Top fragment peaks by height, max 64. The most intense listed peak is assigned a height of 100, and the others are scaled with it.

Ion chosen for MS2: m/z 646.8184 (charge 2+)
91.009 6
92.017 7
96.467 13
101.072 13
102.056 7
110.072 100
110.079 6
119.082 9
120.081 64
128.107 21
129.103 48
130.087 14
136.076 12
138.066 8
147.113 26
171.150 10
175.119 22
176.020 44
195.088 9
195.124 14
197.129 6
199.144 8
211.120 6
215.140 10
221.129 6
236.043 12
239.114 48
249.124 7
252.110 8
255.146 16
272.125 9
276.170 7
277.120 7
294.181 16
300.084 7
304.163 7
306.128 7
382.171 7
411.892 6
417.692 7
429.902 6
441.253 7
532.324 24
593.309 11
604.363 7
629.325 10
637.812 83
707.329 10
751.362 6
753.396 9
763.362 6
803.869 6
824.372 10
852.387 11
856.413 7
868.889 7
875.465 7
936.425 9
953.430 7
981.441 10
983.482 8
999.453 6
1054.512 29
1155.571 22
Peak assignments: imm. E 102.056; imm. H 110.072; imm. F 120.081; y1-H2O 129.103; y1-NH3 130.087; y1 147.113; a2 211.120; b2 239.114; y2-H2O 276.170; y2 294.181; b8-H2O(2+) 382.171; b9-H2O(2+) 417.692; y3 441.253; precursor-H2O(2+) 637.812; y7 753.396; b9 852.387; b10-H2O 981.441; y9 983.482; b10 999.453; y10 1054.512; y11 1155.571
Peptide call: HTAETGPSAFFK
Reliability: near certain, 99%
PTMs: none; Formula: C59H85N15O18; Calculated monoisotopic mass: 1291.6197 Da; Precursor error: +2.0 ppm; Intensity explained: 55%; Protein's organism: Pristionchus pacificus; Neutral mass: 1291.622 Da; Order not fixed by the main ion series: E4-T5, G6-A9

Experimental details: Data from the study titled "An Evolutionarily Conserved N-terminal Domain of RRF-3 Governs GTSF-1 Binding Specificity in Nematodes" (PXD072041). Organisms in this study: Caenorhabditis briggsae and Pristionchus pacificus. Sample details: material: whole animals (gravid adults); genotype: wild type; treatment: IgG control (rabbit IgG); time: adult; extract: immunoprecipitation. Digestion was done with trypsin. Instrument: Q Exactive Plus (fragmentation by HCD).